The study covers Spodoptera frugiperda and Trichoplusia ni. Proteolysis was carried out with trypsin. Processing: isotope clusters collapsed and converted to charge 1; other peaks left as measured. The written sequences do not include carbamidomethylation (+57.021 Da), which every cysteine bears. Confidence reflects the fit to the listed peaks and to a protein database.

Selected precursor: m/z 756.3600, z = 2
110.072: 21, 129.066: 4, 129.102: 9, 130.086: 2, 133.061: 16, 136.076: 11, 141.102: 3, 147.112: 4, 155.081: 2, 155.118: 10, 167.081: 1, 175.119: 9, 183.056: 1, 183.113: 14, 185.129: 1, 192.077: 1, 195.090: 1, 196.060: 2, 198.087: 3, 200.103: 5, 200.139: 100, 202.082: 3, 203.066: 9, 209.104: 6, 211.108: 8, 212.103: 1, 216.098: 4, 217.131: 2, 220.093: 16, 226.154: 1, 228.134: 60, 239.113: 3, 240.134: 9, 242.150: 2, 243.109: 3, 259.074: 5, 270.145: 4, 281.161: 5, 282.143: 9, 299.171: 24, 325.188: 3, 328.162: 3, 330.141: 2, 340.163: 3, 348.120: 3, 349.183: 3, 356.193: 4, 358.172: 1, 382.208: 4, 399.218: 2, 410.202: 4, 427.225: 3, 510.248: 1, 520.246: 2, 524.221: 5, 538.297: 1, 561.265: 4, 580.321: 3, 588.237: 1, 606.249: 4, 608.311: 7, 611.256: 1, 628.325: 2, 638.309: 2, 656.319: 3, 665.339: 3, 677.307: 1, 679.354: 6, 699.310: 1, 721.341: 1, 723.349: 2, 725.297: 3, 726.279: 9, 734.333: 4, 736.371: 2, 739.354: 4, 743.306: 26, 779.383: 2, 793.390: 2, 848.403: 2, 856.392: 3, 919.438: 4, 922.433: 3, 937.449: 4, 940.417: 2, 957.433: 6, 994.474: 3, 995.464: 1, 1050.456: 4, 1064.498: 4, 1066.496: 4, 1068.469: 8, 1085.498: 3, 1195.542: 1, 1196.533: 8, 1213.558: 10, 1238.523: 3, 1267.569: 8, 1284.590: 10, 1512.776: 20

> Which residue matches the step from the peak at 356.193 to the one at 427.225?
The gap amounts to 71.032; the matching residue is alanine (A) at residue mass 71.037.

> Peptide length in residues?
The peptide has 16 residues.

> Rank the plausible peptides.
NLAGAQTIHGGGSQSN
Probability correct: 99%

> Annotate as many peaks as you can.
133.061 y1
220.093 y2
606.249 y7
743.306 y8
856.392 y9
957.433 y10
1085.498 y11
1213.558 y13
1284.590 y14
228.134 b2
299.171 b3
356.193 b4
427.225 b5
202.082 y2-H2O
203.066 y2-NH3
330.141 y3-H2O
588.237 y7-H2O
725.297 y8-H2O
726.279 y8-NH3
940.417 y10-NH3
1068.469 y11-NH3
1195.542 y13-H2O
1196.533 y13-NH3
1267.569 y14-NH3
211.108 b2-NH3
281.161 b3-H2O
282.143 b3-NH3
410.202 b5-NH3
638.309 b14-NH3++
200.139 a2
129.066 AG internal
185.129 LA internal
198.087 SQ-H2O internal
200.103 AQ internal
216.098 SQ internal
242.150 LAG internal
328.162 AGAQ internal
358.172 GAQT internal
110.072 H immonium

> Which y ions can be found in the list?
y1, y2, y7, y8, y9, y10, y11, y13 and y14.

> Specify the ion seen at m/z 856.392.
The peak at m/z 856.392 belongs to y9, i.e. the last 9 residues (IHGGGSQSN), charge 1+.

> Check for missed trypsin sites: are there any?
None present.